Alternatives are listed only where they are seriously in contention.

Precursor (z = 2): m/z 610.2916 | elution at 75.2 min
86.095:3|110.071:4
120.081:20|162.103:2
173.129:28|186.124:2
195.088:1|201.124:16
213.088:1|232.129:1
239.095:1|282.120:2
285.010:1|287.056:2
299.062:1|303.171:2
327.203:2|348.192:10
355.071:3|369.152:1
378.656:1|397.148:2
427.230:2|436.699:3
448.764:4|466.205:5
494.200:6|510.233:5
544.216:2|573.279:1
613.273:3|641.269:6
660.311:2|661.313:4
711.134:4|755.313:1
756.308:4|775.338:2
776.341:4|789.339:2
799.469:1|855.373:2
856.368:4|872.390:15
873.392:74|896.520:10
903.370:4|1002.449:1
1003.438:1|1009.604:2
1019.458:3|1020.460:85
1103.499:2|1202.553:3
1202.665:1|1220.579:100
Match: SIFPDSGHFNV (0.99)
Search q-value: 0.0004
Protein: T-complex protein 1 subunit theta (CCT8, P50990)
Protein's organism: Homo sapiens
Peak identities:
232.129,y2
573.279,y5
660.311,y6
775.338,y7
872.390,y8
436.699,y8²⁺
1019.458,y9
510.233,y9²⁺
201.124,b2
348.192,b3
427.230,b4-H2O
173.129,a2
282.120,SGH internal
397.148,DSGH internal
494.200,PDSGH internal
641.269,PDSGHF internal
86.095,immonium L/I
110.071,immonium H
120.081,immonium F

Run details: The biological source of the sample is Homo sapiens. Recorded for this sample: run type: fraction series; strain: SK-N-MC expressing HLA-A*02:01; material: cells; health: Ewing sarcoma; treatment: untreated; extract: HLA class I peptides (bb7.2 immunoprecipitation); fraction: 6. The experiment did not involve protease digestion of the sample. Data were collected on Orbitrap Fusion.